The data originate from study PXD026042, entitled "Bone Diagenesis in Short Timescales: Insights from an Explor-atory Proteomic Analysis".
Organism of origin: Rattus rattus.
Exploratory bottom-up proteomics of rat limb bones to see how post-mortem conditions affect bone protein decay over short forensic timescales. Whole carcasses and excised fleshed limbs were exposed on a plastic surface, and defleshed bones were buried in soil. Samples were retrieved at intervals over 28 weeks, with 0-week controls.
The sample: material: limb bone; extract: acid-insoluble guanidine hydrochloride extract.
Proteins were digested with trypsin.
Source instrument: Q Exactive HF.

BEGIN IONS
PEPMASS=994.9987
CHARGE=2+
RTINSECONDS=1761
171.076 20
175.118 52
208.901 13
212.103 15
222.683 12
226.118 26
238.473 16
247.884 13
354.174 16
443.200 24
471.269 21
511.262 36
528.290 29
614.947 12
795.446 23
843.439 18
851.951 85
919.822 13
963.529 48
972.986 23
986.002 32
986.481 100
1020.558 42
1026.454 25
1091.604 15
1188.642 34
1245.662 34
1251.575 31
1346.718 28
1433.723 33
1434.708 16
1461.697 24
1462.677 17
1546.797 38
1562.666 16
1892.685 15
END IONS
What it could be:
- NGDRGE(+14.02)TGPAGPAGPIGPAGAR [85%]
PTMs: methylation on E6; Chemical formula: C82H133N29O29; Calculated monoisotopic mass: 1987.9824 Da; Precursor mass error: +0.2 ppm; Matched intensity: 75%; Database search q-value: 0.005; Source protein: Collagen alpha-1(I) chain (Col1a1, P02454); Location: 1052-1073; Residues the ladder does not order: N1-D3, G5-E6, P12-A13, P15-I16, P18-A21
Ion assignments:
175.118	y1
471.269	y5
528.290	y6
795.446	y9
963.529	y11
1020.558	y12
1091.604	y13
1188.642	y14
1245.662	y15
1346.718	y16
1546.797	y18
851.951	y19(2+)
443.200	b4
1026.454	b11
1251.575	b14
1461.697	b16
511.262	y6-NH3
843.439	y19-NH3(2+)
986.002	prec-H2O(2+)
986.481	prec-NH3(2+)
226.118	internal GPA